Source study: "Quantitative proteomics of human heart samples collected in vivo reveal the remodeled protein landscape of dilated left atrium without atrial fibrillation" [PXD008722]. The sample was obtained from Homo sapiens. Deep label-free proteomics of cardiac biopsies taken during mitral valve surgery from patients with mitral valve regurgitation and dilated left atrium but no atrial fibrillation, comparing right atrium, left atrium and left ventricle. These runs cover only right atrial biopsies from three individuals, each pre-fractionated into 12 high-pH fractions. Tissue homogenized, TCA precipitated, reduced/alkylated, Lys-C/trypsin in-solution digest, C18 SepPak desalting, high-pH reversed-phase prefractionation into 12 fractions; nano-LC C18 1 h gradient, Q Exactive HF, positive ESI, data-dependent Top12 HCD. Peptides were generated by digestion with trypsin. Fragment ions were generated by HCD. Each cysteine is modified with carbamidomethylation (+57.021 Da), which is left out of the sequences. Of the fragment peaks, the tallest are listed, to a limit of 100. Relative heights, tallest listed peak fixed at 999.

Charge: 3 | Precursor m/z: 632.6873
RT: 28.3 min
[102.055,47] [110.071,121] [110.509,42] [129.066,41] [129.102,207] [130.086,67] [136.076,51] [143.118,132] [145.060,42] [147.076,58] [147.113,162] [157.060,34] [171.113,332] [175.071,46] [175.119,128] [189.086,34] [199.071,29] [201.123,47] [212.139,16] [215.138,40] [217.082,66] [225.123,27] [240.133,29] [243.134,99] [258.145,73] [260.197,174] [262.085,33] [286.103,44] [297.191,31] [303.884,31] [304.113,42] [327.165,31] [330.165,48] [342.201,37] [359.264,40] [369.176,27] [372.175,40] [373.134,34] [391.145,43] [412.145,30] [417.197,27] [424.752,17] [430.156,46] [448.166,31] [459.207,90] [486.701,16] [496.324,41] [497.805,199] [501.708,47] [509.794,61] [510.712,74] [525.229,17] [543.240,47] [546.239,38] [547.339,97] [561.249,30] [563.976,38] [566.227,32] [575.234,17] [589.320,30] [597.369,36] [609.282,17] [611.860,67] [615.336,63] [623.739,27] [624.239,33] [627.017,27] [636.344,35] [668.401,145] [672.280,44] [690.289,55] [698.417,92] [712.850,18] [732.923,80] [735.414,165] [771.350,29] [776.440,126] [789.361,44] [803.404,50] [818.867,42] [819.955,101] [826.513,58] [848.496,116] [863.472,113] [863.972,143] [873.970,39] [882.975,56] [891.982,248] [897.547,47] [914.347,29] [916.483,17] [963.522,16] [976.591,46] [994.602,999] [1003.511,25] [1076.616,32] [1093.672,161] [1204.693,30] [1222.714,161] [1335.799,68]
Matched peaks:
147.113,y1
260.197,y2
359.264,y3
496.324,y4
597.369,y5
698.417,y6
826.513,y7
897.547,y8
994.602,y9
497.805,y9++
1093.672,y10
547.339,y10++
1222.714,y11
611.860,y11++
1335.799,y12
668.401,y12++
732.923,y13++
776.440,y14++
819.955,y15++
863.472,y16++
891.982,y17++
171.113,b2
258.145,b3
561.249,b6
129.102,y1-H2O
130.086,y1-NH3
976.591,y9-H2O
1204.693,y11-H2O
882.975,y17-H2O++
240.133,b3-H2O
327.165,b4-H2O
543.240,b6-H2O
143.118,a2
145.060,internal-GS
147.076,internal-SS-CO
157.060,internal-SS-H2O
175.071,internal-SS
189.086,internal-SE-CO
199.071,internal-SE-H2O
215.138,internal-EI-CO
217.082,internal-SE
225.123,internal-EI-H2O
243.134,internal-EI
286.103,internal-SSE-H2O
297.191,internal-PAK
304.113,internal-SSE
330.165,internal-SEI
342.201,internal-IEV
372.175,internal-EIE
391.145,internal-SSSE
417.197,internal-SSEI
459.207,internal-SEIE
636.344,internal-PAKTTH
102.055,immonium E
110.071,immonium H
863.972,y16++ iso1
What it could be:
1) LGSSSEIEVPAKTTHVLK, 0.99
Modifications: none
Calculated monoisotopic mass: 1895.0364 Da
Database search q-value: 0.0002
Taxon: Homo sapiens
Precursor neutral mass: 1895.040 Da
Residues whose order the peaks leave open: none